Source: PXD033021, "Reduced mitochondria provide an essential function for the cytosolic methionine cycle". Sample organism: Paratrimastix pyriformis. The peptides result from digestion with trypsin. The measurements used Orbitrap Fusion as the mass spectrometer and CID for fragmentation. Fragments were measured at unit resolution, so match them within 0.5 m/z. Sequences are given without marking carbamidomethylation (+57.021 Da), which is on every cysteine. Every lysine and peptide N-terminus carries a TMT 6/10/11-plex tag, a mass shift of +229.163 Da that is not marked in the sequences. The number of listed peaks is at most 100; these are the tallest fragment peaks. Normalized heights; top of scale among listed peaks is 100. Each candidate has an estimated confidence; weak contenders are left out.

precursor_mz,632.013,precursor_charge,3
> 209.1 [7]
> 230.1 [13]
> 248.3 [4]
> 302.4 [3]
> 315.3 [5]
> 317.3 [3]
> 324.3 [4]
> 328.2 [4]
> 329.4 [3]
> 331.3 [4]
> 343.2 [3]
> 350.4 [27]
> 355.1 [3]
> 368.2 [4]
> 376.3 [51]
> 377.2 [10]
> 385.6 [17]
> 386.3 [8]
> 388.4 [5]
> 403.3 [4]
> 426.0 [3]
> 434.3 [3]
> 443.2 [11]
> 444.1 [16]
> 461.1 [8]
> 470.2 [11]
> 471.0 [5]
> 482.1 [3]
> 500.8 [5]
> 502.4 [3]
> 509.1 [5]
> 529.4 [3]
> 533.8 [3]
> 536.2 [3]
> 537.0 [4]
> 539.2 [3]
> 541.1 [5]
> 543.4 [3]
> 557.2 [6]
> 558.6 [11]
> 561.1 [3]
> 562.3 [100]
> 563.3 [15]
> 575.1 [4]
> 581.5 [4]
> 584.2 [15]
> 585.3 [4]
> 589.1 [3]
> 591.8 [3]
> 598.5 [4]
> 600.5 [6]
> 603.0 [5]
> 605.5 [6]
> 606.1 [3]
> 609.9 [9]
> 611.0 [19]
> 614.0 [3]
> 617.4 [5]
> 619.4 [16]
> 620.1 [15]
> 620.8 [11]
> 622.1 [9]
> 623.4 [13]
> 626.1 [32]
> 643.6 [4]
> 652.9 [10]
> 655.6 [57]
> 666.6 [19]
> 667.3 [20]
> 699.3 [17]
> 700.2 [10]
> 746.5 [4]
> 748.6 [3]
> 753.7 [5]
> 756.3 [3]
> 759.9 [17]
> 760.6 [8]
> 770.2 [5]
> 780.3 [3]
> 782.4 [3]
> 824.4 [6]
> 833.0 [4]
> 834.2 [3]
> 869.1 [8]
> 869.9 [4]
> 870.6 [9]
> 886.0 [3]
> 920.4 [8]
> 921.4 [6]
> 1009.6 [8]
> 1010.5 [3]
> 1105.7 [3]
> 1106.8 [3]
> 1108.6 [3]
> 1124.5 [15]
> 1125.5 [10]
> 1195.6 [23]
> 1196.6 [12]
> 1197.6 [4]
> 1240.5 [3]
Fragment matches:
376.3  y1 +K
562.3  y2 +W
699.3  y3 +H
350.4  y3++
443.2  y5++ +DA
536.2  y7++ +AD
782.4  y13++
331.3  b1 +T
388.4  b2 +G
1009.6  b9
1124.5  b10 +D
1195.6  b11 +A
667.3  b12++ +H
759.9  b13++ +W
655.6  y10++ or b5
626.1  parent-H2O+++
377.2  y1 isotope
563.3  y2 isotope
700.2  y3 isotope
1010.5  b9 isotope
1125.5  b10 isotope
1196.6  b11 isotope
Peptide matches:
- TGPVAPAADDAHWK, 99%
Calculated mass: 1893.0150 Da | Matched intensity: 49% | Backbone bonds with an ion: 8 of 13 | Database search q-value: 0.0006 | Species: Paratrimastix pyriformis | Measured neutral mass: 1893.017 Da | Peptide ends: one end was not made by the enzyme